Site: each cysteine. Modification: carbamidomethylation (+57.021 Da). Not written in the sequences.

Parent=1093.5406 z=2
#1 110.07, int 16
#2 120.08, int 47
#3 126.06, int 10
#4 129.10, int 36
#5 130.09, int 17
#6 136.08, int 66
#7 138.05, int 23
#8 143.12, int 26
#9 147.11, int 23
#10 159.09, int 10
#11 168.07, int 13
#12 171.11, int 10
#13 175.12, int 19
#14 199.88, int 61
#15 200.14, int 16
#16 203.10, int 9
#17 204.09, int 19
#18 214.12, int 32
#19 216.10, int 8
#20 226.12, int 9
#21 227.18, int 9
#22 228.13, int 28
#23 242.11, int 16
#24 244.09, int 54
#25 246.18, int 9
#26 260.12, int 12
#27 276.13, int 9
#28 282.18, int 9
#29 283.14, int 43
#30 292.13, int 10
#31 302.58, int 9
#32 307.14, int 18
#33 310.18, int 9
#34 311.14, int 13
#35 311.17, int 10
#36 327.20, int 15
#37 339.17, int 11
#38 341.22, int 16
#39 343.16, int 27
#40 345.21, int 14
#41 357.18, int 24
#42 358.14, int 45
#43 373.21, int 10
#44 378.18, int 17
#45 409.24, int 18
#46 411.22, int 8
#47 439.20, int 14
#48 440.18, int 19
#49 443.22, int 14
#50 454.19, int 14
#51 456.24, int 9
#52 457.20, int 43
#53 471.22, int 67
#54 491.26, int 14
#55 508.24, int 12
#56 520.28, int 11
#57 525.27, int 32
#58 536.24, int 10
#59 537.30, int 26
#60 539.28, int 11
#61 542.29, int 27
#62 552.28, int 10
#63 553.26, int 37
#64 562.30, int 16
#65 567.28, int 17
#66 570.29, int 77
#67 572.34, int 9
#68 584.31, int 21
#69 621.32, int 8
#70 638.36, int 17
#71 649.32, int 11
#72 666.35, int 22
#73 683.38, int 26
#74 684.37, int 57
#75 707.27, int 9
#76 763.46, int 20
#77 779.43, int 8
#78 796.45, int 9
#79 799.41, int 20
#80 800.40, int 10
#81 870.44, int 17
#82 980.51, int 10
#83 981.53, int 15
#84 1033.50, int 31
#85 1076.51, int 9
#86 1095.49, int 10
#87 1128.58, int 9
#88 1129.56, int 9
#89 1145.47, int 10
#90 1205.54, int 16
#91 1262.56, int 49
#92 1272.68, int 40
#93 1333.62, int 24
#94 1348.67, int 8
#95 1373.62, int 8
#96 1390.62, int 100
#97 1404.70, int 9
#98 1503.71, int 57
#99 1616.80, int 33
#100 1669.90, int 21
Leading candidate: VNENIILGAGGDYADFQYVK
ID confidence: 99%
Other possibilities: -
Formula: C99H148N24O32
Monoisotopic mass: 2185.0691 Da
Precursor mass error: -1.1 ppm
Matched intensity: 64%
Cleavages seen: 17 of 19
Protein: Na(+)/K(+)-exchanging ATPase (GEV33_008709, A0A8J6HH08)
Residues: 82-101
Organism: Tenebrio molitor
Precursor neutral mass: 2185.067 Da
Order taken from the database: V1-N2, G11-D12
Identified fragments: 120.08 -> immonium F; 129.10 -> y1-H2O; 130.09 -> y1-NH3; 136.08 -> immonium Y; 143.12 -> internal LG-CO; 147.11 -> y1; 171.11 -> internal LG; 200.14 -> internal NI-CO; 214.12 -> b2; 216.10 -> internal NE-CO; 227.18 -> internal II; 228.13 -> internal NI; 244.09 -> internal NE; 246.18 -> y2; 276.13 -> internal FQ; 292.13 -> internal QY; 339.17 -> internal ENI-H2O; 341.22 -> internal NII; 343.16 -> b3; 357.18 -> internal ENI; 358.14 -> internal NEN; 409.24 -> y3; 439.20 -> b4-H2O; 440.18 -> b4-NH3; 457.20 -> b4; 471.22 -> internal NENI; 520.28 -> y4-NH3; 537.30 -> y4; 542.29 -> a5; 552.28 -> b5-H2O; 553.26 -> b5-NH3; 570.29 -> b5; 666.35 -> b6-NH3; 683.38 -> b6; 684.37 -> y5; 779.43 -> b7-NH3; 796.45 -> b7; 799.41 -> y6; 800.40 -> y15-NH3^2; 870.44 -> y7; 981.53 -> b10; 1033.50 -> y8; 1205.54 -> y10; 1262.56 -> y11; 1333.62 -> y12; 1373.62 -> y13-NH3; 1390.62 -> y13; 1503.71 -> y14; 1616.80 -> y15

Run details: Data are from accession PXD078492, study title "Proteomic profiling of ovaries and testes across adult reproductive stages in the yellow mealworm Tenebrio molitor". Origin (species): Tenebrio molitor. Protein digestion was performed with trypsin. Spectra were acquired by HCD fragmentation; the instrument was Q Exactive HF.